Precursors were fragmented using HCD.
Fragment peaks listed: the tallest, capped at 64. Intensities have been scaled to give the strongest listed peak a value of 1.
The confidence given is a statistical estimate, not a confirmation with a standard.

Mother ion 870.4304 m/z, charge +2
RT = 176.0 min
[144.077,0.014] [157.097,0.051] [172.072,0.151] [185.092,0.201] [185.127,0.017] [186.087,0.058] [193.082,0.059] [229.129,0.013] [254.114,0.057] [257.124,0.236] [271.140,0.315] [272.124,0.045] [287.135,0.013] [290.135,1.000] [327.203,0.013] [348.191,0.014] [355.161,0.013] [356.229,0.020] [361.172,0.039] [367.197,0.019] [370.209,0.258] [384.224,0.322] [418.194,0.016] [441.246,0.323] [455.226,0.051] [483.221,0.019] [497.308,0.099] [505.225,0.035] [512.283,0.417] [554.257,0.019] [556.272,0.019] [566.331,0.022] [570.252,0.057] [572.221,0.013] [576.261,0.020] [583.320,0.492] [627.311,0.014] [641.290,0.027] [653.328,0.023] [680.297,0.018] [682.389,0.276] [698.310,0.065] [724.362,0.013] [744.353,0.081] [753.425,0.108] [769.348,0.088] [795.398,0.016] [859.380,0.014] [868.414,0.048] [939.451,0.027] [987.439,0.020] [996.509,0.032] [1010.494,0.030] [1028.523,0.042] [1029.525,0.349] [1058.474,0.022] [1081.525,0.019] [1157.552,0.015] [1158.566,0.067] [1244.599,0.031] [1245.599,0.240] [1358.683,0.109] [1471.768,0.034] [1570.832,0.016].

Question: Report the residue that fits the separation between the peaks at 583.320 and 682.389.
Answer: The residue matching the gap of 99.069 is valine (V), residue mass 99.068.

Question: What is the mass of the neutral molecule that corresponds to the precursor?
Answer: It is 1738.846 Da, since (m/z − 1.00728) × 2 gives that value.

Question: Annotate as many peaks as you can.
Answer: y2 +SS = 193.082 | y3 +P = 290.135 | y4 +A = 361.172 | y5 +G = 418.194 | y6 +S = 505.225 | y7 +A = 576.261 | y9 +PA = 744.353 | y10 +D = 859.380 | y11 +Q = 987.439 | y12 +A = 1058.474 | y13 +V = 1157.552 | b2 +[+43.0058]-AA = 186.087 | b3 +A = 257.124 | b4 +L = 370.209 | b5 +A = 441.246 | b6 +A = 512.283 | b7 +A = 583.320 | b8 +V = 682.389 | b9 +A = 753.425 | b11 +QD = 996.509 | y3-H2O = 272.124 | a3 = 229.129 | int. PS-CO = 157.097 | int. PS = 185.092 | int. AL = 185.127 | int. AASG = 287.135 | int. AALA = 327.203 | int. DPAA = 355.161 | int. PAASGA = 455.226

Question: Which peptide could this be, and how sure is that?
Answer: {"[+43.0058]-AAALAAAVAQDPAASGAPSS": 0.99}

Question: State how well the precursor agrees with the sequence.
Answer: The calculated value is m/z 870.4316, and the resulting error is -1.3 ppm.

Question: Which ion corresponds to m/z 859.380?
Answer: You are looking at y10 at m/z 859.380, which corresponds to the last 10 residues (DPAASGAPSS), charge 1+.